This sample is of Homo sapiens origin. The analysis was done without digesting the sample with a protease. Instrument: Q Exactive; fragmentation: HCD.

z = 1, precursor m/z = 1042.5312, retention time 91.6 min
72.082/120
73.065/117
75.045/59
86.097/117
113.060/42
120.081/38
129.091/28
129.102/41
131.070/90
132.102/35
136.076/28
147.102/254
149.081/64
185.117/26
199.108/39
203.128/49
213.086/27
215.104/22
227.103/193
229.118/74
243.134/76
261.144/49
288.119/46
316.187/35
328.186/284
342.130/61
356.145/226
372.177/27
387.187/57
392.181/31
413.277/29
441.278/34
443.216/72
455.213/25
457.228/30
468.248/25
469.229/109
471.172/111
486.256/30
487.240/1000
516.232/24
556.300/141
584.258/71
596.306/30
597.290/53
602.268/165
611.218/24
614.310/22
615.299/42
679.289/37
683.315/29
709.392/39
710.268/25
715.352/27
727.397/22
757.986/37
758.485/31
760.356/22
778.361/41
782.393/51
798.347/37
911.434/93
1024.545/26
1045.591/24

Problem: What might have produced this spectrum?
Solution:
1. IDVLDPEEL, probability 0.99

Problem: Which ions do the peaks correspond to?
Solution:
72.082,Imm-V
86.097,Imm-L/I
132.102,y1
199.108,internal PE-CO
213.086,internal DP
215.104,internal DV
227.103,internal PE
229.118,b2
243.134,y2-H2O
261.144,y2
328.186,b3
342.130,internal DPE
356.145,internal PEE
372.177,y3-H2O
443.216,internal DVLD
455.213,internal LDPE
469.229,y4-H2O
471.172,internal DPEE
487.240,y4
556.300,b5
584.258,y5-H2O
602.268,y5
715.352,y6
782.393,b7
911.434,b8
Probably co-isolated: SEAVVEYVF [z=1] - b3 288.119, b4 387.187, b5 486.256, b6 615.299, b7 778.361